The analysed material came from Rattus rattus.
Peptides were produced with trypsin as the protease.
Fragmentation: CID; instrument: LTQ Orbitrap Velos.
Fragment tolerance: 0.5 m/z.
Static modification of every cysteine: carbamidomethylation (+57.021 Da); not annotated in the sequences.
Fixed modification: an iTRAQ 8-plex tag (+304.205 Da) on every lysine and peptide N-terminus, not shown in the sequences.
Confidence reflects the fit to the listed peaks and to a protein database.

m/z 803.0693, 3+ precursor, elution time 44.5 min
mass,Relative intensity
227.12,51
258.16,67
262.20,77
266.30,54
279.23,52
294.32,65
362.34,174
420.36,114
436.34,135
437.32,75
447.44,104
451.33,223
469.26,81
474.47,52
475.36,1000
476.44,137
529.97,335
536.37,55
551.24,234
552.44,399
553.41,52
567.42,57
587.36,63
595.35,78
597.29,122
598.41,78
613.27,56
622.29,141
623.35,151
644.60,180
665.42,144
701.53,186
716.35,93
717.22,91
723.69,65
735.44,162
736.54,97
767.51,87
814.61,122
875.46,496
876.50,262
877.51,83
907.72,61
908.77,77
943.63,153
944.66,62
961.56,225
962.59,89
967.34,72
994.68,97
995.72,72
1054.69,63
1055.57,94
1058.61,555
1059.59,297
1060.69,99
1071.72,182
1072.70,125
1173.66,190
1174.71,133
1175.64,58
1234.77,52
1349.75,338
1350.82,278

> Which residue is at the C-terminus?
The residue is arginine (R).

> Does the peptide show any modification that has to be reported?
No modification to report.

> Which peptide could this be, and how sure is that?
GIPELEQYDPPELADSSSR
How sure: 99%

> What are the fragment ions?
  262.20 y2
  436.34 y4
  551.24 y5
  622.29 y6
  735.44 y7
  961.56 y9
  1058.61 y10
  529.97 y10 2+
  1173.66 y11
  587.36 y11 2+
  362.34 b1
  475.36 b2
  701.53 b4
  814.61 b5
  943.63 b6
  1071.72 b7
  536.37 b7 2+
  1234.77 b8
  1349.75 b9
  1054.69 b7-NH3
  447.44 a2
  476.44 b2 isotope
  736.54 y7 isotope
  944.66 b6 isotope
  962.59 y9 isotope
  1059.59 y10 isotope
  1072.70 b7 isotope
  1174.71 y11 isotope
  1350.82 b9 isotope

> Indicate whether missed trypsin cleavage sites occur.
None.